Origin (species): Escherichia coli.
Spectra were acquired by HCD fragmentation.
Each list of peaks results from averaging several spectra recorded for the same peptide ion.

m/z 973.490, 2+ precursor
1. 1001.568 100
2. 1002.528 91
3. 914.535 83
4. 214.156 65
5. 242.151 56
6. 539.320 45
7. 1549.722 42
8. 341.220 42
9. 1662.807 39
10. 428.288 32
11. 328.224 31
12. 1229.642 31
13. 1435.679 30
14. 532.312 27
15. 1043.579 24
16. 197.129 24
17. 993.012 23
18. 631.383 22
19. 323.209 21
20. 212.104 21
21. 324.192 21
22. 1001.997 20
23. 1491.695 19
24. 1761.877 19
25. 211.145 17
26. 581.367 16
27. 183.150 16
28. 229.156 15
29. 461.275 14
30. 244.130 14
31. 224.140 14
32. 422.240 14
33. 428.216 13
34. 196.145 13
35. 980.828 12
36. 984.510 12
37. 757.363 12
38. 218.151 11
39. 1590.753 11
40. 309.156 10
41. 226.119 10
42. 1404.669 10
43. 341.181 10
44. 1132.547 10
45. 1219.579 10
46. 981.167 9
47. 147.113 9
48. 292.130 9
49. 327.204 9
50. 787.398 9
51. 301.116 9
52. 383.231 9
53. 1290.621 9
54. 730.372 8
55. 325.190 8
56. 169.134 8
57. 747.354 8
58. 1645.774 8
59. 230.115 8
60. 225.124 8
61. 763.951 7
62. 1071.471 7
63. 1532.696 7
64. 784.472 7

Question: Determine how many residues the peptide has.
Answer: Residue count: 18.

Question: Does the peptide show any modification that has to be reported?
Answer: Yes - methylthio (MMTS) blocking on C6.

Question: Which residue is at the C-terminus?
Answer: Lysine [K].

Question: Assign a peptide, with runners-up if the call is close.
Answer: QIVLNC(+45.99)GEEPSVVANTVK - 0.99

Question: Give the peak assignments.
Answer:
147.113 y1
214.156 a2
224.140 b2-H2O
225.124 b2-NH3
229.156 y2-NH3
242.151 b2
323.209 b3-H2O
324.192 b3-NH3
325.190 b3-NH3 iso1
327.204 internal VLN
341.220 b3
383.231 internal PSVV
461.275 y4
532.312 y5
631.383 y6
914.535 y9
1043.579 y10
1229.642 y12

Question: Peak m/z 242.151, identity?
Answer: Peak m/z 242.151 -> b2: the first 2 residues (QI), charge 1+.

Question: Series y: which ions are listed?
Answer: y1, y4, y5, y6, y9, y10 and y12.

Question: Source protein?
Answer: Chaperonin GroEL (groEL, P0A6F5), residues 453 to 470.